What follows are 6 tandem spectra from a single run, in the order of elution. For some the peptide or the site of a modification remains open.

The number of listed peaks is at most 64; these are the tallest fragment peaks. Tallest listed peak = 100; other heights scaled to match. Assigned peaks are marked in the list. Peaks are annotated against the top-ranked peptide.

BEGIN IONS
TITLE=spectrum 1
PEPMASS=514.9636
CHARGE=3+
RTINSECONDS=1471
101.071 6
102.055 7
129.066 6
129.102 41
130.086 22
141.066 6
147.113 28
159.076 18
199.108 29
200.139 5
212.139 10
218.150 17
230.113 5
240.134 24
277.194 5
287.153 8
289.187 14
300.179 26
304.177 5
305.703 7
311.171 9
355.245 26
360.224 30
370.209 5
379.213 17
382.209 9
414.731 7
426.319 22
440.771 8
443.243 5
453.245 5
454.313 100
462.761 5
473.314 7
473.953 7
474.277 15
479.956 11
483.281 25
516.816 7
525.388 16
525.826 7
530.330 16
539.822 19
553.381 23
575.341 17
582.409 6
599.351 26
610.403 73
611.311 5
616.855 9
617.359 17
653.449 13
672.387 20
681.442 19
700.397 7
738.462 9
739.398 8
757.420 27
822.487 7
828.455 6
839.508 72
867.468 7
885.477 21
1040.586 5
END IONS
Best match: unassigned

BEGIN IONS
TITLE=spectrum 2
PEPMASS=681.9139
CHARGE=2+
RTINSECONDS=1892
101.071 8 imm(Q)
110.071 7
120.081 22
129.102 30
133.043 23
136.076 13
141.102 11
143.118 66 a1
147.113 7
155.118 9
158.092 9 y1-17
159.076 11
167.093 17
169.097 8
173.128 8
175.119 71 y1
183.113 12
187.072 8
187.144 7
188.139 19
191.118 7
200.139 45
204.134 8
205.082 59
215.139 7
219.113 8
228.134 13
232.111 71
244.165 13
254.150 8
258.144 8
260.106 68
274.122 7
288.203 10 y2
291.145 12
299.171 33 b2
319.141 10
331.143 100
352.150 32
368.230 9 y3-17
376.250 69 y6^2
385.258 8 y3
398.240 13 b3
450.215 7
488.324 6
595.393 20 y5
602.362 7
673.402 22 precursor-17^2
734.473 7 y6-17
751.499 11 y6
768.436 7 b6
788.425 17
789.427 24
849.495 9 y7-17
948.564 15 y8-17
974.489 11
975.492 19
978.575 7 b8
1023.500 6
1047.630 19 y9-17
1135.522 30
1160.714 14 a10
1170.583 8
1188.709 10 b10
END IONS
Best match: [Carbamidomethyl]-LQVVDRPLPIR, 70% / another sequence or form, 30%

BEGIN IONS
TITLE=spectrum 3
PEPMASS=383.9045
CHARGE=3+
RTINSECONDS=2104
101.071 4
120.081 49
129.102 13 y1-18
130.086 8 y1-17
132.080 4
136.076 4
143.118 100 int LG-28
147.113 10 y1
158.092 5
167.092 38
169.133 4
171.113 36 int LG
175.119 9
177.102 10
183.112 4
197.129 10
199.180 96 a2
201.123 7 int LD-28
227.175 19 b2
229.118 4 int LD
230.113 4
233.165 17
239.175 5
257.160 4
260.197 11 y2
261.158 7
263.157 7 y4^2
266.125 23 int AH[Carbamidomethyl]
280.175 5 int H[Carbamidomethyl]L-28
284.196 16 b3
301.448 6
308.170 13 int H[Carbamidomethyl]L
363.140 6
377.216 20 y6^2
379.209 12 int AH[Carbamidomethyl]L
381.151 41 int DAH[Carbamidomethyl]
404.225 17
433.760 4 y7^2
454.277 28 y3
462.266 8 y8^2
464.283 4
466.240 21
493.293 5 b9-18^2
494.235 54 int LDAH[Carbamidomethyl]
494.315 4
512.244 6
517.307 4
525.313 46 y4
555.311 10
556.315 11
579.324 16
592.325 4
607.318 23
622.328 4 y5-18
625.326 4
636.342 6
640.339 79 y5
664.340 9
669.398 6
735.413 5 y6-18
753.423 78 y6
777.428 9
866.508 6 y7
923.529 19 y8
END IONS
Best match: ILGLLDAH[Carbamidomethyl]LK, 90%
Mods: carbamidomethylation on H8
Share of listed intensity explained: 69%
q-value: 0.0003

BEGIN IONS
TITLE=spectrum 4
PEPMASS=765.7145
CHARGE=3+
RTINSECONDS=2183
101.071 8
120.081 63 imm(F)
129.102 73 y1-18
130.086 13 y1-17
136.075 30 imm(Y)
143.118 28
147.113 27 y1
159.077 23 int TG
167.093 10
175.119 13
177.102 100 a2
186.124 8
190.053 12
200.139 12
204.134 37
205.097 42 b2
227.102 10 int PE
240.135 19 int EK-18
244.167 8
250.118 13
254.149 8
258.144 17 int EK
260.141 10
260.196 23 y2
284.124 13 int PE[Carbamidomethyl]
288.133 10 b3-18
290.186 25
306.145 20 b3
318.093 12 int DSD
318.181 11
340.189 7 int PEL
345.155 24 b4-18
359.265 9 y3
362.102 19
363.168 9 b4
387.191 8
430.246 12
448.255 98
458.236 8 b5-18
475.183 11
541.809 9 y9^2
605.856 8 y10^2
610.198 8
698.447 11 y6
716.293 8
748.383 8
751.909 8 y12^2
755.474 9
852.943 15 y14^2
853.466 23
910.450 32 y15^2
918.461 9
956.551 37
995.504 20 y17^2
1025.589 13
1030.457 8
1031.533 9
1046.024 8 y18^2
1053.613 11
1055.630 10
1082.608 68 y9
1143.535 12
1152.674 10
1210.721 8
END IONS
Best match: GFTGIDSDYEKPE[Carbamidomethyl]TPELVLK, 50% / GFTGIDSDYEKPETPE[Carbamidomethyl]LVLK, 20% / another sequence or form, 30%
The fragments leave the site open.

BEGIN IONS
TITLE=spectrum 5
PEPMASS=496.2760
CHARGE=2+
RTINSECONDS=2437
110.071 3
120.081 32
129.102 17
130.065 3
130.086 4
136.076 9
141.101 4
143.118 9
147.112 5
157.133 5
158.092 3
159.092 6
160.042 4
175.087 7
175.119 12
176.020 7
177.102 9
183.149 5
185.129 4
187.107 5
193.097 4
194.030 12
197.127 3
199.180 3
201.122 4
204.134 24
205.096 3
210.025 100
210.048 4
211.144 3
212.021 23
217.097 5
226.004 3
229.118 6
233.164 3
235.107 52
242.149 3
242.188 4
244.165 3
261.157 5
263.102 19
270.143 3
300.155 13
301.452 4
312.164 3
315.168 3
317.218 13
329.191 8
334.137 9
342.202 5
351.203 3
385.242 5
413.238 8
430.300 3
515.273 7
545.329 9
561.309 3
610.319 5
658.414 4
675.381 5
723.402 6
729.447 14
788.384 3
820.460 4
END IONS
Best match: no confident match

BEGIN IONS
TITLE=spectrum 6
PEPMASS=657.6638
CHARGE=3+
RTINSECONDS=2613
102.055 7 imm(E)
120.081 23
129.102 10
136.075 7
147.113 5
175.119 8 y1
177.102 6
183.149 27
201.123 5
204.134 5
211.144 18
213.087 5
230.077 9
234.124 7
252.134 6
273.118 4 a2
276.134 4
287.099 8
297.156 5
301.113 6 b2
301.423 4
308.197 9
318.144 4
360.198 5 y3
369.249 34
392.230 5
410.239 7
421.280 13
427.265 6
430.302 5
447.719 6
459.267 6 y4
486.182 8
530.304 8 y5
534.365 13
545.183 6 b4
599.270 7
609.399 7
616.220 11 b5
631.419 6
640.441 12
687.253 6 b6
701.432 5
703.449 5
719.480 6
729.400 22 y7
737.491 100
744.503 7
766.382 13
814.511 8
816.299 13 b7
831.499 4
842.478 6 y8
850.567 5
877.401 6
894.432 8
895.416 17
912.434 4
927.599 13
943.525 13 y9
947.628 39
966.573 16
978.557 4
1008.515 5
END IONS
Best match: [Carbamidomethyl]-NEEDAAELVTLAQAVNAR, 50% / NE[Carbamidomethyl]EDAAELVTLAQAVNAR, 20% / another sequence or form, 30%
The fragments leave the site open.

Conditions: Source organism: Equus caballus. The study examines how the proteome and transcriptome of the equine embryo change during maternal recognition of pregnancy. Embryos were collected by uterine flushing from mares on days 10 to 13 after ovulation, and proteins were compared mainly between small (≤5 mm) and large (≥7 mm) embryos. Sample conditions: material: embryo (conceptus). The peptides come from proteins digested with trypsin. Instrument: Q Exactive HF (fragmentation by HCD).